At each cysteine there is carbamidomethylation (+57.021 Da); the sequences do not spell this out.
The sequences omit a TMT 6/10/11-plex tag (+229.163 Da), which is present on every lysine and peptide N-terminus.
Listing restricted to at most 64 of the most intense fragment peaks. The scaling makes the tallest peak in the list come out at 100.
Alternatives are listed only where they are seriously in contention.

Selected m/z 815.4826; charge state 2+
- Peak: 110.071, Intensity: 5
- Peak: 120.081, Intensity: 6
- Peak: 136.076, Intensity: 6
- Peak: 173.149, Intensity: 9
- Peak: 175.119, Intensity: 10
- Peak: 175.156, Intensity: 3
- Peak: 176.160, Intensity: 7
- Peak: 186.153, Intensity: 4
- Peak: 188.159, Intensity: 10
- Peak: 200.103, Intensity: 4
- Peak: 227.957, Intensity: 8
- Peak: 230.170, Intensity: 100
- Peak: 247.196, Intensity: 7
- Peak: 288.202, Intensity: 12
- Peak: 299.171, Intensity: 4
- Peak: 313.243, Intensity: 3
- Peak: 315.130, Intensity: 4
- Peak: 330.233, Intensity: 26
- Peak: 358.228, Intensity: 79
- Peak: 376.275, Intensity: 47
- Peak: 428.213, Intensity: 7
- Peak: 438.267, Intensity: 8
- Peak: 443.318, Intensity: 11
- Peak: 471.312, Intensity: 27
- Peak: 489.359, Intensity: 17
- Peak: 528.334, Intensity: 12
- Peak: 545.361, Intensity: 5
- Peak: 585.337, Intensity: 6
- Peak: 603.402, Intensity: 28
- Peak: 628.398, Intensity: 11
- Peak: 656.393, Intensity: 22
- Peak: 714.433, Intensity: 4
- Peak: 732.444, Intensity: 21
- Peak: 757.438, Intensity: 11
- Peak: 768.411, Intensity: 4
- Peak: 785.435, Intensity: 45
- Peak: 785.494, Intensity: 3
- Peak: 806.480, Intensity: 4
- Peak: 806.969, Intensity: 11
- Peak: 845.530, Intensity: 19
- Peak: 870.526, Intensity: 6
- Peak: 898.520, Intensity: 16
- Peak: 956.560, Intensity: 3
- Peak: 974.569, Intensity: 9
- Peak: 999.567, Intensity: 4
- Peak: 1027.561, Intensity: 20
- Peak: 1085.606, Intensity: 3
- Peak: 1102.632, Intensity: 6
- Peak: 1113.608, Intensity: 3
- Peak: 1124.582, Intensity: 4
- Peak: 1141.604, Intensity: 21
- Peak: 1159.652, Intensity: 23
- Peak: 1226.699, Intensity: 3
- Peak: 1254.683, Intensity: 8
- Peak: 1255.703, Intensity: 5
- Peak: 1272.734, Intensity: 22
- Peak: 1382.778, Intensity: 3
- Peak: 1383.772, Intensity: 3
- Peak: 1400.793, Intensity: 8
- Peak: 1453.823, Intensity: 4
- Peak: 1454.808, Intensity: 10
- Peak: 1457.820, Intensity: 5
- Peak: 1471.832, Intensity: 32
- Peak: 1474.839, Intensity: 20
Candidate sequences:
- QLGQEIENLK 0.99
Mods: only the fixed ones | Calculated mass: 1628.9503 Da
Assignments: 376.28 y(1) | 489.36 y(2) | 603.40 y(3) | 732.44 y(4) | 845.53 y(5) | 974.57 y(6) | 1102.63 y(7) | 1159.65 y(8) | 1272.73 y(9) | 358.23 b(1) | 471.31 b(2) | 528.33 b(3) | 656.39 b(4) | 785.44 b(5) | 898.52 b(6) | 1027.56 b(7) | 1141.60 b(8) | 1254.68 b(9) | 714.43 y(4)-H2O | 956.56 y(6)-H2O | 1085.61 y(7)-NH3 | 1255.70 y(9)-NH3 | 768.41 b(5)-NH3 | 1124.58 b(8)-NH3 | 330.23 a(1) | 443.32 a(2) | 628.40 a(4) | 757.44 a(5) | 870.53 a(6) | 999.57 a(7) | 1113.61 a(8) | 1226.70 a(9) | 806.48 p-H2O++ | 806.97 p-NH3++ | 299.17 internal-LGQ | 315.13 internal-GQE | 428.21 internal-LGQE | 230.17 cleaved tag

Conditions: Sampled organism(s): Drosophila melanogaster. Sample details: material: embryos; time: 18-24 h after egg laying; extract: anti-HA immunoprecipitation; mixed conditions: BRWD3-HA IP and Oregon-R control IP, 3 replicates each. The proteins underwent trypsin digestion. Instrument and fragmentation method: Orbitrap Fusion, HCD.